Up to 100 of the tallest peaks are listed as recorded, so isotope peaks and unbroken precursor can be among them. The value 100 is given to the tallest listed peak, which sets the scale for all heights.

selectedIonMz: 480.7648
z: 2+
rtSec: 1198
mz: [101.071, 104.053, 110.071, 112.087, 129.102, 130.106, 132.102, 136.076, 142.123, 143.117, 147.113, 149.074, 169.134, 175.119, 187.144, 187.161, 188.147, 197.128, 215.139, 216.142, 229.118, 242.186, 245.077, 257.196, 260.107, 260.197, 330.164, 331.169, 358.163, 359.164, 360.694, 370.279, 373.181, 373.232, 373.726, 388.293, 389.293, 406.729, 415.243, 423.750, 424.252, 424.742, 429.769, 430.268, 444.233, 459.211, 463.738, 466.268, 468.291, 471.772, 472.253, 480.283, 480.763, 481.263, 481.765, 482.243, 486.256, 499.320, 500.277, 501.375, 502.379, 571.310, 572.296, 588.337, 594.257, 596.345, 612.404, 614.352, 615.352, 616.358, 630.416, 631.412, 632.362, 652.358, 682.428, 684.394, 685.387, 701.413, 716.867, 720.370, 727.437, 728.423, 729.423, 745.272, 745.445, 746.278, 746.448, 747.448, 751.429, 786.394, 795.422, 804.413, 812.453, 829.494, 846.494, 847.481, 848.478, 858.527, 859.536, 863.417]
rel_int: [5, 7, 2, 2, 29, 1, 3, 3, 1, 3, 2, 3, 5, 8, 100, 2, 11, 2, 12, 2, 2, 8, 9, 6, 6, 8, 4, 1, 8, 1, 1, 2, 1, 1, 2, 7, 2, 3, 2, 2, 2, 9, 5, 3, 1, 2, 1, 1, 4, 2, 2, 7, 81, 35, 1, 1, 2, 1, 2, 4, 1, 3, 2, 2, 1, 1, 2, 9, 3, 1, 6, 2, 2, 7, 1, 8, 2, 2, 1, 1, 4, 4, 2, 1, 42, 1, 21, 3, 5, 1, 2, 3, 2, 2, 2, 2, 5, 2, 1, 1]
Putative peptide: MQLAWRR
ID confidence: 90%
PTMs: none | Calculated mass: 959.5123 Da | Share of listed intensity explained: 29% | Backbone bonds with an ion: 5 of 6 | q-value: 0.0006 | Protein: Fucosyltransferase C-terminal domain-containing protein (Amuc_0760, B2UQ61) | Protein positions: 319-325 | Precursor neutral mass: 959.515 Da | Residues the ladder does not order: W5-R6
Annotated peaks: y(1) = 175.119; y(4) = 588.337; y(5) = 701.413; y(6) = 829.494; y(6)²⁺ = 415.243; b(2) = 260.107; b(4) = 444.233; b(6) = 786.394; y(3)-NH3 = 500.277; y(4)-NH3 = 571.310; y(5)-NH3 = 684.394; y(6)-NH3 = 812.453; y(6)-NH3²⁺ = 406.729; precursor-NH3²⁺ = 472.253; precursor²⁺ = 480.763; Imm-Q = 101.071; Imm-M = 104.053; Imm-R-NH3 = 112.087; precursor²⁺ isotope = 481.263; precursor²⁺ 2nd isotope = 481.765

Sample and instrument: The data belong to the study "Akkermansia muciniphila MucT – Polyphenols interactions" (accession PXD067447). The material is from Akkermansia muciniphila ATCC BAA-835. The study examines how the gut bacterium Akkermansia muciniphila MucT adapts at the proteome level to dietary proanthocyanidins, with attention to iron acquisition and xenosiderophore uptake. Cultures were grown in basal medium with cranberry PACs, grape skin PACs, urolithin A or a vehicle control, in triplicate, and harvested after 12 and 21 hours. Cleavage enzyme: trypsin. The mass spectrometer used was Orbitrap Exploris 480, with HCD as the fragmentation method.